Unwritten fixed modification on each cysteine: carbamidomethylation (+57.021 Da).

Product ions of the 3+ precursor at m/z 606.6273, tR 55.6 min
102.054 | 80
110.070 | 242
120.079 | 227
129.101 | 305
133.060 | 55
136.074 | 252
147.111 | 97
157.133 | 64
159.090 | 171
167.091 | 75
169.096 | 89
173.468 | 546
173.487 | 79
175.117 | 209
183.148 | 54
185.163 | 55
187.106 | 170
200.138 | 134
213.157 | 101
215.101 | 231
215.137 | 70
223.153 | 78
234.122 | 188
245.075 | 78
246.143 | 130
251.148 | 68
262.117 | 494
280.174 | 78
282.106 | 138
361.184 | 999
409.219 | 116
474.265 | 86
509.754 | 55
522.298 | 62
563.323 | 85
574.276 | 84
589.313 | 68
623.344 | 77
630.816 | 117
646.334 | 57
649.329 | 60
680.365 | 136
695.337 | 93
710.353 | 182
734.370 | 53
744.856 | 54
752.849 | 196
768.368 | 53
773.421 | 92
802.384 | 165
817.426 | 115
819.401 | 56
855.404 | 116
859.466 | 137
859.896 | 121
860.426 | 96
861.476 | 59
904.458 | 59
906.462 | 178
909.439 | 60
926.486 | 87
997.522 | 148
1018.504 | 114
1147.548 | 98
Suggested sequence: VDVDELENSHGATYIR
Confidence: 99%
Modifications: none | Formula: C77H120N22O29 | Calculated mass: 1816.8592 Da | Cleavages seen: 12 of 15 | Observed mass: 1816.860 Da | Residues the ladder does not order: A12-I15
Interpreted peaks: Imm-E = 102.054, Imm-H = 110.070, Imm-Y = 136.074, y1 = 175.117, a2 = 187.106, b2 = 215.101, y7^2 = 409.219, y9^2 = 509.754, y10^2 = 574.276, y5 = 623.344, y11^2 = 630.816, y6 = 680.365, y12^2 = 695.337, y13^2 = 752.849, y14^2 = 802.384, y7 = 817.426, y15^2 = 859.896, y8 = 904.458, y9 = 1018.504, y10 = 1147.548

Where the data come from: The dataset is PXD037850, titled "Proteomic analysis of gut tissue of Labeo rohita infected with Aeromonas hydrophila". The sample material stems from Labeo rohita. Sample conditions: material: intestine tissue; treatment: vehicle (PBS injection); time: 48 hours post infection. Peptides were generated by digestion with trypsin. Measured on Orbitrap Fusion (HCD).